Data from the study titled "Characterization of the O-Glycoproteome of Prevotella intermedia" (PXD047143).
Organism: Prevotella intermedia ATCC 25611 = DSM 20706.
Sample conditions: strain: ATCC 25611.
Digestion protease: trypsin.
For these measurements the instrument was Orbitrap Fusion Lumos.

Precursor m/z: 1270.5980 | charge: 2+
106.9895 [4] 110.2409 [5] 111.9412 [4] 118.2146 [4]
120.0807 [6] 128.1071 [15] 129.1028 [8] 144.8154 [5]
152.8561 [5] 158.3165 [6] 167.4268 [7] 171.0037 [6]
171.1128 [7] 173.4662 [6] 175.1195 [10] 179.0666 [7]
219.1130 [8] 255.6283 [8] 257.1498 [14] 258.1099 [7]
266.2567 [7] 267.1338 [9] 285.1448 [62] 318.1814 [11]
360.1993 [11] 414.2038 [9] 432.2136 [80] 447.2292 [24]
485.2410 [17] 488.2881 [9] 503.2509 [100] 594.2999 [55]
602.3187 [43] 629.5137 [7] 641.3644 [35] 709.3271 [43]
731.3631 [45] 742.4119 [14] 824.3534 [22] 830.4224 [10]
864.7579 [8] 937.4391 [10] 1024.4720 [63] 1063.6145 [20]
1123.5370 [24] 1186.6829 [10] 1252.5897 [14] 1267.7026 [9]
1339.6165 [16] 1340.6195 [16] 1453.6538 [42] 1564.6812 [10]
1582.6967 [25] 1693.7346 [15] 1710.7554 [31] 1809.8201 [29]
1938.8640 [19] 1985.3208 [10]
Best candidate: (+42.01)-LEFAVEVQENSEVSLDDFSANR (0.90)
Modifications: acetylation on the N-terminus; Formula: C109H166N28O42; Theoretical neutral mass: 2539.1714 Da; Mass error: +3.9 ppm; Matched intensity: 82%; Backbone bonds with an ion: 19 of 21; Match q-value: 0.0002; Precursor neutral mass: 2539.181 Da; Order not fixed by the main ion series: L1-E2, A20-N21
Interpreted peaks: 175.1195 = y1 | 360.1993 = y3 | 447.2292 = y4 | 594.2999 = y5 | 709.3271 = y6 | 824.3534 = y7 | 937.4391 = y8 | 1024.4720 = y9 | 1123.5370 = y10 | 1252.5897 = y11 | 1339.6165 = y12 | 1453.6538 = y13 | 1582.6967 = y14 | 1710.7554 = y15 | 1809.8201 = y16 | 1938.8640 = y17 | 285.1448 = b2 | 432.2136 = b3 | 503.2509 = b4 | 602.3187 = b5 | 731.3631 = b6 | 830.4224 = b7 | 1564.6812 = y14-H2O | 1693.7346 = y15-NH3 | 267.1338 = b2-H2O | 414.2038 = b3-H2O | 485.2410 = b4-H2O | 128.1071 = a1 | 257.1498 = a2 | 171.1128 = internal-AV | 219.1130 = internal-FA | 258.1099 = internal-QE | 318.1814 = internal-FAV | 120.0807 = immonium F | 1340.6195 = y12 13C